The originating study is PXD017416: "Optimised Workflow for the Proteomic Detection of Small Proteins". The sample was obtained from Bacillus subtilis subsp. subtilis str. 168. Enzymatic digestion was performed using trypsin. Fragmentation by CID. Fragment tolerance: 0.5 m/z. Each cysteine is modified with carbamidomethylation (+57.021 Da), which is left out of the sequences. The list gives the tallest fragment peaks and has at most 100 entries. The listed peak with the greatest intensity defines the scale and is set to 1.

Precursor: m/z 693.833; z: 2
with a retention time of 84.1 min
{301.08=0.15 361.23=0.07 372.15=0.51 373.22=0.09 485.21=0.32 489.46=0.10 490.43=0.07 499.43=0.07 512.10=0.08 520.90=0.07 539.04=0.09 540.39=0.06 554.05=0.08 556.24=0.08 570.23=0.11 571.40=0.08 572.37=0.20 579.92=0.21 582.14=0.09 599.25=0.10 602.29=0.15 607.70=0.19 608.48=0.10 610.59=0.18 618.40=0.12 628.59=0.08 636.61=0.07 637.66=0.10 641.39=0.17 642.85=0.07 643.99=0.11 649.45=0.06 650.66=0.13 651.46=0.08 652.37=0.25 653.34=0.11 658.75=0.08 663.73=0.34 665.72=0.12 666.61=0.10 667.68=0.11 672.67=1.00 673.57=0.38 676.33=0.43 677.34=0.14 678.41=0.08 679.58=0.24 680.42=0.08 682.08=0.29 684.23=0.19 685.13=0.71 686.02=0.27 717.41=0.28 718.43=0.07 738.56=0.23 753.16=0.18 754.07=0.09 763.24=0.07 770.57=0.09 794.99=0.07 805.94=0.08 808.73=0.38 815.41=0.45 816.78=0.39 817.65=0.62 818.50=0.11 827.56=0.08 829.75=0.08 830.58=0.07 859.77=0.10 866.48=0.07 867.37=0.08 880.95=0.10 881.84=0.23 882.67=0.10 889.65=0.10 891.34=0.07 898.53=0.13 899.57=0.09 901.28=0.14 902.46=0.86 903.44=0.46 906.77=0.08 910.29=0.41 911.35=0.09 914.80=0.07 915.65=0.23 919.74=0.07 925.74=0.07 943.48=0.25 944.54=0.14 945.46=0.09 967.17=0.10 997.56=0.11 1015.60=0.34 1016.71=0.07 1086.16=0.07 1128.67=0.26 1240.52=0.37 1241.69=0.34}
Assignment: [+43.0058]-EQALSYYQDVK [highly likely]
Theoretical neutral mass: 1385.6463 Da
Backbone bonds with an ion: 8 of 10
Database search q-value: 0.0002
From protein: Regulatory protein RapG (rapG, O32294)
Species: Bacillus subtilis
Observed mass: 1385.651 Da
Peak labels: 301.08 = b2, 361.23 = y3, 372.15 = b3, 373.22 = b3 13C, 485.21 = b4, 572.37 = b5, 652.37 = y5, 653.34 = y5 13C, 685.13 = prec-18^2, 717.41 = b6-18, 815.41 = y6, 898.53 = b7, 899.57 = b7 13C, 902.46 = y7, 903.44 = y7 13C, 997.56 = y8-18, 1015.60 = y8, 1016.71 = y8 13C, 1240.52 = b10, 1241.69 = b10 13C